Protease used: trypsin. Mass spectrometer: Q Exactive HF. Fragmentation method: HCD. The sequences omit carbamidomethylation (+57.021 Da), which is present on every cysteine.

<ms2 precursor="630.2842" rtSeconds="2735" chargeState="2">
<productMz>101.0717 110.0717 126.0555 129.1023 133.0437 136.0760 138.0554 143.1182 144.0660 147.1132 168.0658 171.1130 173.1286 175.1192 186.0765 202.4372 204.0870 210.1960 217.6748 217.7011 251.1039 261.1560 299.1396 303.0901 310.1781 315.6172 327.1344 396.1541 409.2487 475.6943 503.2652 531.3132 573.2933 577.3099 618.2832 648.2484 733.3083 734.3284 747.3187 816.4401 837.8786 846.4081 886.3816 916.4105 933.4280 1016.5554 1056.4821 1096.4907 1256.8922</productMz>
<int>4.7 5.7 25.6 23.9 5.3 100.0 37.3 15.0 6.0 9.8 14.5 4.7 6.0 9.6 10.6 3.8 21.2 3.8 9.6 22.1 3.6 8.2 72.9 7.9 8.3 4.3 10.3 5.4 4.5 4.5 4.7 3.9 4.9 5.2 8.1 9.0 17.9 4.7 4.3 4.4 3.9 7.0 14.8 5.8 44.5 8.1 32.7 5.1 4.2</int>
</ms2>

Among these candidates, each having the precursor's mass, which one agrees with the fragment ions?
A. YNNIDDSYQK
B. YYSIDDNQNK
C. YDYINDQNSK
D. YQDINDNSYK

Choice B (YYSIDDNQNK).

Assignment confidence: 0.99
Ion assignments:
Imm-Y 136.0760
a2 299.1396
y8 933.4280
y1-H2O 129.1023
y6 733.3083
b2 327.1344
y1 147.1132
y2 261.1560
y5 618.2832
y8-NH3 916.4105
b3-H2O 396.1541
y9 1096.4907
Imm-Q 101.0717
internal YS 251.1039